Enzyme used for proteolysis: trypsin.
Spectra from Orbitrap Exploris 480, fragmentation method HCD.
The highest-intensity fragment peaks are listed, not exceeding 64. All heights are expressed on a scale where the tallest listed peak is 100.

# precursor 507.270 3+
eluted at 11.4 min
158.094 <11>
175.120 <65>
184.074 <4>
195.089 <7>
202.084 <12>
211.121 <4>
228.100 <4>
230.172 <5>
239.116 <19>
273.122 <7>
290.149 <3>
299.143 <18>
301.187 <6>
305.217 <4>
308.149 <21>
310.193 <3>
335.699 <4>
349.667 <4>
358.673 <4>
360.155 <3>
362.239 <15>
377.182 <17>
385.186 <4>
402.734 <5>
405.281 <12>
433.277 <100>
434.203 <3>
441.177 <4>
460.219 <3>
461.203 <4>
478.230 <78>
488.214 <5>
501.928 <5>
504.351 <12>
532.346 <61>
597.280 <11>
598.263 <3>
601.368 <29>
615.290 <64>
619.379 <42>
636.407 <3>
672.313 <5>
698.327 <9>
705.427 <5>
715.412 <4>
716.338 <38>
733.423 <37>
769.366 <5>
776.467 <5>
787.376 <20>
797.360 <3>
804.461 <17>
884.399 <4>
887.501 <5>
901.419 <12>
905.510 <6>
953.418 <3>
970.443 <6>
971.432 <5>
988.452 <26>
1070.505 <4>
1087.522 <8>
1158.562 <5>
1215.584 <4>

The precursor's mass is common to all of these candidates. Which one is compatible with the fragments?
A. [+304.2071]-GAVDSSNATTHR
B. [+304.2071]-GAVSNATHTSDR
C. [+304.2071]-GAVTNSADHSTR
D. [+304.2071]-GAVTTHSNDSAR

The answer is [+304.2071]-GAVSNATHTSDR, option B. The matched b and y ions number 7 for A, 20 for B, 10 for C and 7 for D.

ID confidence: 99%
Peak assignments:
175.12,y1
290.15,y2
377.18,y3
478.23,y4
615.29,y5
308.15,y5 2+
716.34,y6
358.67,y6 2+
787.38,y7
901.42,y8
988.45,y9
1087.52,y10
1158.56,y11
362.24,b1
433.28,b2
532.35,b3
619.38,b4
733.42,b5
804.46,b6
905.51,b7
158.09,y1-NH3
273.12,y2-NH3
360.16,y3-NH3
460.22,y4-H2O
461.20,y4-NH3
597.28,y5-H2O
598.26,y5-NH3
299.14,y5-H2O 2+
698.33,y6-H2O
349.67,y6-H2O 2+
769.37,y7-H2O
385.19,y7-H2O 2+
884.40,y8-NH3
970.44,y9-H2O
971.43,y9-NH3
1070.51,y10-NH3
601.37,b4-H2O
715.41,b5-H2O
887.50,b7-H2O
405.28,a2
504.35,a3
705.43,a5
776.47,a6
184.07,SN-H2O internal
202.08,SN internal
211.12,TH-CO internal
239.12,TH internal
441.18,HTSD internal
305.22,cleaved tag